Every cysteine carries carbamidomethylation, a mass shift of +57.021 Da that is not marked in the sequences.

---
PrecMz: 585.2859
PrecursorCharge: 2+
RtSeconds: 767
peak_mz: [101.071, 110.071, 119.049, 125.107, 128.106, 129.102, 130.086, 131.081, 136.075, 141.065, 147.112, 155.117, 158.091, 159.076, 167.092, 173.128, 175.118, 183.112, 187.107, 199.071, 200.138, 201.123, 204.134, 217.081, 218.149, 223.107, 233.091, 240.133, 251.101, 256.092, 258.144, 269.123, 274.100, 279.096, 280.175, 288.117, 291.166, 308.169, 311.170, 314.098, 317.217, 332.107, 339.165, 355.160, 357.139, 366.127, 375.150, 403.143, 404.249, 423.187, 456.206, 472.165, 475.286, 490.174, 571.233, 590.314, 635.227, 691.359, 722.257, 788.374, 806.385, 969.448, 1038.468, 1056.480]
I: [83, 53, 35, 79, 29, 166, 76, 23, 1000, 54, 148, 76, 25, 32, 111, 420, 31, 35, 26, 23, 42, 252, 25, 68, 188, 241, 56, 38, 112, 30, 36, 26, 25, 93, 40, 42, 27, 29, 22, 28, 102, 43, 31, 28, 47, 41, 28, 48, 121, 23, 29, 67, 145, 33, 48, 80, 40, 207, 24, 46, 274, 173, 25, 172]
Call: LSYDTDASVAK
Reliability: confident
Modifications: none
Chemical formula: C50H80N12O20
Calculated monoisotopic mass: 1168.5612 Da
Precursor mass error: -3.4 ppm
Share of listed intensity explained: 82%
Bonds covered: 10 of 10
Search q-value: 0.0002
Precursor neutral mass: 1168.557 Da
Stretches of unproven order: none
Peak identities: 129.102: y(1)-H2O, 130.086: y(1)-NH3, 131.081: internal AS-CO, 136.075: Imm-Y, 141.065: internal AS-H2O, 147.112: y(1), 159.076: internal AS, 173.128: a(2), 183.112: b(2)-H2O, 187.107: internal SV, 199.071: internal DT-H2O, 200.138: y(2)-H2O, 201.123: b(2), 217.081: internal DT, 218.149: y(2), 223.107: internal SY-CO, 233.091: internal SY-H2O, 240.133: internal ASV-H2O, 251.101: internal SY, 256.092: internal DAS-H2O, 258.144: internal ASV, 274.100: internal DAS, 279.096: internal YD, 288.117: internal TDA, 314.098: internal DTD-H2O, 317.217: y(3), 332.107: internal DTD, 366.127: internal SYD, 375.150: internal TDAS, 403.143: internal DTDA, 404.249: y(4), 475.286: y(5), 590.314: y(6), 691.359: y(7), 788.374: y(8)-H2O, 806.385: y(8), 969.448: y(9), 1038.468: y(10)-H2O, 1056.480: y(10)

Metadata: The protease used was trypsin. Fragmentation: HCD; instrument: Q Exactive HF.